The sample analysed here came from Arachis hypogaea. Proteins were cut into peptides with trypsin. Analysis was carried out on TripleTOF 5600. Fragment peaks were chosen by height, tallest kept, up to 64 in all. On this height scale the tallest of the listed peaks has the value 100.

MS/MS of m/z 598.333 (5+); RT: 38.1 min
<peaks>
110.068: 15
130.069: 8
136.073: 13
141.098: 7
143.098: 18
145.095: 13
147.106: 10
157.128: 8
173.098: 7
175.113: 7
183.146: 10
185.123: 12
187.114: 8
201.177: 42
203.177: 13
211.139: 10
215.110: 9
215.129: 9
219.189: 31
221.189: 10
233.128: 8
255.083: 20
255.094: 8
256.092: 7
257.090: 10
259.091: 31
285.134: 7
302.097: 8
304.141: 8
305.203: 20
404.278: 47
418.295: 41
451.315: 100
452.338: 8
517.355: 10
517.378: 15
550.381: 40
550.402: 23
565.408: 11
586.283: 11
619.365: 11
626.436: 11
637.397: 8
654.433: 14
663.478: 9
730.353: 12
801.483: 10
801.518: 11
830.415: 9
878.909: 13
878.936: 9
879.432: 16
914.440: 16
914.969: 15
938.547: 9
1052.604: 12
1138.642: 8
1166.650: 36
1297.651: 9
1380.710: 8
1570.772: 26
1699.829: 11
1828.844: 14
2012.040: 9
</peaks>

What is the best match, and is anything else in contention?
(itraq8)-VLHFHNNMTGDEGALAIAEIVK(itraq8)
Reliability: 0.99

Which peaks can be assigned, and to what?
451.315: y1
550.381: y2
663.478: y3
404.278: b1
517.355: b2
654.433: b3
801.483: b4
938.547: b5
1052.604: b6
1166.650: b7
1570.772: b11
1699.829: b12
878.909: b13++
586.283: b13+++
914.440: b14++
1380.710: b9-H2O
626.436: a3
1138.642: a7
302.097: int. GDE
110.068: Imm-H

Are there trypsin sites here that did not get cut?
No site was missed.